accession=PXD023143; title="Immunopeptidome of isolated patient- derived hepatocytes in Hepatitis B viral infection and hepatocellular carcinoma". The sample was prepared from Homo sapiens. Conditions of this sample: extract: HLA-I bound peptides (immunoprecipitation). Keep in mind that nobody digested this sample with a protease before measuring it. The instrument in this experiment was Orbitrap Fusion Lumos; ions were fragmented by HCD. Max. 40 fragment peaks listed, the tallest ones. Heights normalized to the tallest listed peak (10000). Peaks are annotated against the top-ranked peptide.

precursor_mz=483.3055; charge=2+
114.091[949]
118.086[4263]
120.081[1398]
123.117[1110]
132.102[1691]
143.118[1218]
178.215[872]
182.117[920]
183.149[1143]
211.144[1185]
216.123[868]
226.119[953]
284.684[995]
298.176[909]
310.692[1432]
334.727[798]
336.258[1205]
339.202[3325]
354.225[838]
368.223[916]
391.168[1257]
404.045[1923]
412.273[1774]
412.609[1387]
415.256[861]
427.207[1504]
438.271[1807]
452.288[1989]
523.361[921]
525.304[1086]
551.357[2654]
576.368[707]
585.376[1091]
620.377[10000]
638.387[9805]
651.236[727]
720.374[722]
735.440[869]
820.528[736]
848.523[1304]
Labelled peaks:
mz,ion
118.086,y1+
415.256,y4+
211.144,b2+
339.202,b3+
452.288,b4+
551.357,b5+
638.387,b6+
735.440,b7+
848.523,b8+
620.377,b6-H2O+
183.149,a2+
523.361,a5+
820.528,a8+
226.119,int(PQ)
298.176,int(SPI)
438.271,int(PQLV)
525.304,int(PQLVS)
Call: LPQLVSPIV [fairly high]
Monoisotopic mass: 964.5957 Da; Precursor mass error: +0.8 ppm; Bonds covered: 7 of 8; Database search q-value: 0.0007; Protein: Multiple PDZ domain protein (MPDZ, O75970); Residues: 225-233; Precursor neutral mass: 964.596 Da; Order taken from the database: L1-P2